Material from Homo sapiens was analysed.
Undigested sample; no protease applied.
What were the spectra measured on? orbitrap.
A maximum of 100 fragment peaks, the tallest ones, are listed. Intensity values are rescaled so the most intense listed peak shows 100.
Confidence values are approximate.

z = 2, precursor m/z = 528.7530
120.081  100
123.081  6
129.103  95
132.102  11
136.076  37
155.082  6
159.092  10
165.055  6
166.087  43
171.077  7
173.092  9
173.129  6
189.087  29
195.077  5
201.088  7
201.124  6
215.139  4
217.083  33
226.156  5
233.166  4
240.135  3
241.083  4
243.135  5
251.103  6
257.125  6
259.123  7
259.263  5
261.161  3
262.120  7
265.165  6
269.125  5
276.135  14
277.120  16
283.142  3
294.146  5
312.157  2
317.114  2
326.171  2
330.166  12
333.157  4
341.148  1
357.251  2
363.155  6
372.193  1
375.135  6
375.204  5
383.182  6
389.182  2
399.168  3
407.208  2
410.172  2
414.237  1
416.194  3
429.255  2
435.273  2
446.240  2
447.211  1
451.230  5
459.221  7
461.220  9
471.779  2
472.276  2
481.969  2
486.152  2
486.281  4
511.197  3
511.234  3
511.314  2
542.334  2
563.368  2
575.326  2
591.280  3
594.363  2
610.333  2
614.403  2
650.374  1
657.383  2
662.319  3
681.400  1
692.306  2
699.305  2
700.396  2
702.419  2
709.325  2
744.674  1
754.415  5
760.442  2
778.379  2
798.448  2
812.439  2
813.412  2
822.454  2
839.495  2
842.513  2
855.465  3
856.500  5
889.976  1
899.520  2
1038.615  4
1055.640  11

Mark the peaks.
Imm-F at 120.081; y1 at 166.087; b2 at 217.083; a2 at 189.087; y2-NH3 at 277.120; y2-H2O at 276.135; b3 at 330.166; b4-H2O at 459.221; internal LFN at 375.204; y2 at 294.146; internal FNA at 333.157; b6 at 662.319; b5 at 591.280; internal LFNA at 446.240; b3-H2O at 312.157

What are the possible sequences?
1) SELFNATQF | firm, 99%

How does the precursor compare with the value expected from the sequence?
Compared with the calculated m/z (528.7535), the error amounts to -0.9 ppm.